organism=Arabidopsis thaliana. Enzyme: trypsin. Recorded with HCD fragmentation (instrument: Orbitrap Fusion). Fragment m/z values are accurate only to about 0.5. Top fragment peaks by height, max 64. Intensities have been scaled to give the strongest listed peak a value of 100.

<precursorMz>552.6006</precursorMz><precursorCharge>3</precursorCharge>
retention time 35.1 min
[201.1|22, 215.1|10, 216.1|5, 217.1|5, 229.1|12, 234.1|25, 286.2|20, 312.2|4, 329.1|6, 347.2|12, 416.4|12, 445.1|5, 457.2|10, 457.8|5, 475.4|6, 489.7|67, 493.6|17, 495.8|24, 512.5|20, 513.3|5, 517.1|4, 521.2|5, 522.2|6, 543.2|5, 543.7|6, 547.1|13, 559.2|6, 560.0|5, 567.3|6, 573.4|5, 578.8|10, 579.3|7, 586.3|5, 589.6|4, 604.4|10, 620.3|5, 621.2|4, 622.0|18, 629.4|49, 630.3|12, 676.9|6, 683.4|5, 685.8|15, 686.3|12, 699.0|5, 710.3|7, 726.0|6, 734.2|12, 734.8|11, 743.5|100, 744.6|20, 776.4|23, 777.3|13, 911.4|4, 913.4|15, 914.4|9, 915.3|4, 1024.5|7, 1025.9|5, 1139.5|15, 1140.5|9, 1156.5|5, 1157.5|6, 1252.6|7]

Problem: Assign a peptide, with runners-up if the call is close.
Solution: AVDLTDQHGDEGALSK
Posterior probability: 99%
Other possibilities: none in contention

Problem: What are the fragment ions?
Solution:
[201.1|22 [n/a], 215.1|10 [n/a], 216.1|5 [n/a], 217.1|5 [y2-NH3+], 229.1|12 [n/a], 234.1|25 [y2+], 286.2|20 [b3+], 312.2|4 [n/a], 329.1|6 [n/a], 347.2|12 [y3+], 416.4|12 [n/a], 445.1|5 [n/a], 457.2|10 [y9++ or y5-H2O+], 457.8|5 [n/a], 475.4|6 [y5+], 489.7|67 [n/a], 493.6|17 [n/a], 495.8|24 [n/a], 512.5|20 [y10-H2O++], 513.3|5 [n/a], 517.1|4 [n/a], 521.2|5 [y10++], 522.2|6 [n/a], 543.2|5 [n/a], 543.7|6 [n/a], 547.1|13 [n/a], 559.2|6 [n/a], 560.0|5 [n/a], 567.3|6 [n/a], 573.4|5 [n/a], 578.8|10 [y11++], 579.3|7 [n/a], 586.3|5 [y6-H2O+], 589.6|4 [n/a], 604.4|10 [y6+], 620.3|5 [n/a], 621.2|4 [n/a], 622.0|18 [n/a], 629.4|49 [y12++], 630.3|12 [n/a], 676.9|6 [y13-H2O++], 683.4|5 [n/a], 685.8|15 [y13++], 686.3|12 [n/a], 699.0|5 [n/a], 710.3|7 [n/a], 726.0|6 [n/a], 734.2|12 [n/a], 734.8|11 [y14-NH3++ or y14-H2O++], 743.5|100 [y14++], 744.6|20 [n/a], 776.4|23 [y8+], 777.3|13 [y8+ 13C], 911.4|4 [n/a], 913.4|15 [y9+], 914.4|9 [y9+ 13C], 915.3|4 [n/a], 1024.5|7 [n/a], 1025.9|5 [n/a], 1139.5|15 [y11-NH3+], 1140.5|9 [y11-NH3+ 13C], 1156.5|5 [y11+], 1157.5|6 [n/a], 1252.6|7 [n/a]]

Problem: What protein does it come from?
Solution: Phosphoinositide phosphatase SAC8 (SAC8, Q96328), residues 310 to 325 (other genes whose proteins hold it: 5).

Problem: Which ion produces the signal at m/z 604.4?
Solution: m/z 604.4 is labelled y6+, which refers to the last 6 residues (EGALSK), charge 1+.

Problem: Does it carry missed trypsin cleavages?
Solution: None present.